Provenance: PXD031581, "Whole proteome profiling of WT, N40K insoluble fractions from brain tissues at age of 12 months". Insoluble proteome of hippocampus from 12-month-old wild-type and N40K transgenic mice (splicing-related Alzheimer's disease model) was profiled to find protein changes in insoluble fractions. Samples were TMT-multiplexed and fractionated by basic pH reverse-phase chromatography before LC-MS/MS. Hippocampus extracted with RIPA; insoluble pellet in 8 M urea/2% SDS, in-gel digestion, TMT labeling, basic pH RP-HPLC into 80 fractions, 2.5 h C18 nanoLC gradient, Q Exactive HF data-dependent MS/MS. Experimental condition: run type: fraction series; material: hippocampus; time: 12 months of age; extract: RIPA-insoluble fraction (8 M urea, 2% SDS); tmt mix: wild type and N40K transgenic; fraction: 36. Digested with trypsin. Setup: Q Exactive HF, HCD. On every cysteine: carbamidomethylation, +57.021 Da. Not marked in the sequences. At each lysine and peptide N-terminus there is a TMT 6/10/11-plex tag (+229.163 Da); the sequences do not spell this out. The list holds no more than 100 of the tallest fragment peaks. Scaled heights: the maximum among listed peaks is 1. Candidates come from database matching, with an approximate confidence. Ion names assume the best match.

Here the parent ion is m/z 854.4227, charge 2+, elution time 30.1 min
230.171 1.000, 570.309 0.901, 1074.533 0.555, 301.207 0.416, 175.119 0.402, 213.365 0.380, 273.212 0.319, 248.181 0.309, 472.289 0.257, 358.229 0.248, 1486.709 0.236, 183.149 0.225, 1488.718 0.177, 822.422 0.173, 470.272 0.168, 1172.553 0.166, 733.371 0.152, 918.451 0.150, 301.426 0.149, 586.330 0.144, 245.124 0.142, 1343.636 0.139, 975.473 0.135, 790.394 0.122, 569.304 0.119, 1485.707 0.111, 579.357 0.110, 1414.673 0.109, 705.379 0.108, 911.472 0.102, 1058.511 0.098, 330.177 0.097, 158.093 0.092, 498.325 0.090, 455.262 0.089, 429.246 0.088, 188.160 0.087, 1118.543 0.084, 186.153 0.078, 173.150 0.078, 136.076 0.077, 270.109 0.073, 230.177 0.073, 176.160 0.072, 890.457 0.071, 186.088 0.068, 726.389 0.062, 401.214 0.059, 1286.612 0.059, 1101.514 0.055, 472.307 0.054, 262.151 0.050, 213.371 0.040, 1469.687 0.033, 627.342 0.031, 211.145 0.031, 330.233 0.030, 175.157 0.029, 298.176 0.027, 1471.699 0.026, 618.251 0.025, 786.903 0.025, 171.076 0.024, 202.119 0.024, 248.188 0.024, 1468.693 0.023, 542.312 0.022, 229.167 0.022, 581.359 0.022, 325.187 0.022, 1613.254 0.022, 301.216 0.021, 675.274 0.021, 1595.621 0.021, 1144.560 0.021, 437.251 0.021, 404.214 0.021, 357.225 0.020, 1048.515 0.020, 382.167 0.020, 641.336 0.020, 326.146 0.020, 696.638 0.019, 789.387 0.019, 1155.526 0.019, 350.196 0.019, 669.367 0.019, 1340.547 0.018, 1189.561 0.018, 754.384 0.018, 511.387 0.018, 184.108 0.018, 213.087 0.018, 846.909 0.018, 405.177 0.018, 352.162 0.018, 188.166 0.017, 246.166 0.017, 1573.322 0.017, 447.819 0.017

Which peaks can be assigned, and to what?
175.119 y1 +R; 262.151 y2 +S; 472.289 y4 +PI; 586.330 y5 +N; 301.207 b1 +A; 358.229 b2 +G; 570.309 b4 +PD; 733.371 b5 +Y; 790.394 b6 +G; 918.451 b7 +Q; 975.473 b8 +G; 158.093 y1-17; 245.124 y2-17; 357.225 y3-18; 455.262 y4-17; 569.304 y5-17; 669.367 y6-64; 726.389 y7-64; 911.472 y9-64; 1074.533 y10-64; 1189.561 y11-64; 1286.612 y12-64; 1343.636 y13-64; 1058.511 b9-64; 1172.553 b10-64; 273.212 a1; 330.233 a2; 542.312 a4; 705.379 a5; 890.457 a7; 822.422 prec-64^2; 270.109 int. GPD; 298.176 int. PIS; 325.187 int. NPI; 618.251 int. PDYGQG; 136.076 Imm-Y; 230.171 intact tag

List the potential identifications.
AGPDYGQGM(ox)NPISR
Confidence in the match: confident, 99%
Other candidates: none

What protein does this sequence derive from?
Double-stranded RNA-binding protein Staufen homolog 2 (Stau2, Q8CJ67), residues 298 to 311.

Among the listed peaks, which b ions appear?
b1, b2, b4, b5, b6, b7 and b8.